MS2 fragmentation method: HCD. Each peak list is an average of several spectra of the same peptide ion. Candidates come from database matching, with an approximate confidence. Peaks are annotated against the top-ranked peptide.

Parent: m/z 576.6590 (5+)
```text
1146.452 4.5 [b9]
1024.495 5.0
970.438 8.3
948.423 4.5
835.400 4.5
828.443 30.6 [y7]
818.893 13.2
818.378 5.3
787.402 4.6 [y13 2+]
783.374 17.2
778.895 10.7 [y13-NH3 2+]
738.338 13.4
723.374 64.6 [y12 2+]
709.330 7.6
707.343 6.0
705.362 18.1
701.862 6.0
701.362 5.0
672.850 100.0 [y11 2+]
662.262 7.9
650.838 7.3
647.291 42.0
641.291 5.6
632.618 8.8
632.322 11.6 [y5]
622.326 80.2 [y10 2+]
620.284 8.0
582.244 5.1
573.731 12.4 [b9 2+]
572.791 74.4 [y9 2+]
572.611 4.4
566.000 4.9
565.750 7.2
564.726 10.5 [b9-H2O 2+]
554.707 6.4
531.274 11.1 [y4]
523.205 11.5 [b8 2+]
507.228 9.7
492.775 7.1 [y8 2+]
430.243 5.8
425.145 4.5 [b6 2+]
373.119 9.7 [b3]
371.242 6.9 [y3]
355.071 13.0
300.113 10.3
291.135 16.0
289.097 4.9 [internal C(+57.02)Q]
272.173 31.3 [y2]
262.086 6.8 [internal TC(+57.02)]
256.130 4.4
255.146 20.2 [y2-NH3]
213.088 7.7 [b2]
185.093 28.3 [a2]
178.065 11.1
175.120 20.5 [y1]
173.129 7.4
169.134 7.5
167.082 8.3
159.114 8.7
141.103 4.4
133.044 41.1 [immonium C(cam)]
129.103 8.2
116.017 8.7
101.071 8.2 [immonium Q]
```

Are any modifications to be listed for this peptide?
Yes, it is modified: carbamidomethylation on C3, carbamidomethylation on C4, carbamidomethylation on C5, carbamidomethylation on C10, carbamidomethylation on C15 and carbamidomethylation on C20.

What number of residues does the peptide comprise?
Residues: 23.

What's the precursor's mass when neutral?
Evaluating 5 × (m/z − 1.00728) gives 2878.259 Da.

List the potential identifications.
DPC(+57.02)C(+57.02)C(+57.02)RPVTC(+57.02)QTTVC(+57.02)RPVTC(+57.02)VPR
Conf.: secure, 99%